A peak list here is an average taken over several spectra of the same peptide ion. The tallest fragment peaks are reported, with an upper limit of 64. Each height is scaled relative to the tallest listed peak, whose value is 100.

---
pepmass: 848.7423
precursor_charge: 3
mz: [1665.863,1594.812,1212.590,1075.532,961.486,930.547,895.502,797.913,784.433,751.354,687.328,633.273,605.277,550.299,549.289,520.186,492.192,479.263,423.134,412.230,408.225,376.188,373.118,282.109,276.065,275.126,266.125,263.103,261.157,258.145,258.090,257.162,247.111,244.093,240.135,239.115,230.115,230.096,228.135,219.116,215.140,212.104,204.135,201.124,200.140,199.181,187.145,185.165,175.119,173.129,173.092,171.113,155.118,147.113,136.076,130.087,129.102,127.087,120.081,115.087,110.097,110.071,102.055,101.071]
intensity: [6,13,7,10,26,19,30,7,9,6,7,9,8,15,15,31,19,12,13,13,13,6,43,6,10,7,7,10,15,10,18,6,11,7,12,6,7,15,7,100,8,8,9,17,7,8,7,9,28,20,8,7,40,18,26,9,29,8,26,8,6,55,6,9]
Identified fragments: 147.113 y1 | 412.230 y3 | 549.289 y4 | 751.354 y6 | 961.486 y8 | 1075.532 y9 | 1212.590 y10 | 1594.812 y14 | 797.913 y14++ | 1665.863 y15 | 247.111 b2 | 129.102 y1-H2O | 130.087 y1-NH3 | 257.162 y2-H2O | 258.145 y2-NH3 | 219.116 a2 | 240.135 int(APA) | 373.118 int(PC(cam)D) | 376.188 int(DFI) | 423.134 int(C(cam)DF) | 520.186 int(PC(cam)DF) | 633.273 int(PC(cam)DFI) | 687.328 int(PLSDHH) | 101.071 immonium Q | 110.071 immonium H | 120.081 immonium F
Rank 1: M(ox)VPC(cam)DFIAPAITHNPLSDHHQK, 0.90
Formula: C111H170N32O33S2
Explained intensity: 52%
Backbone bonds with an ion: 10 of 21
Taxon: Escherichia coli

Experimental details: Organism(s): Escherichia coli. The experiment used HCD for fragmentation.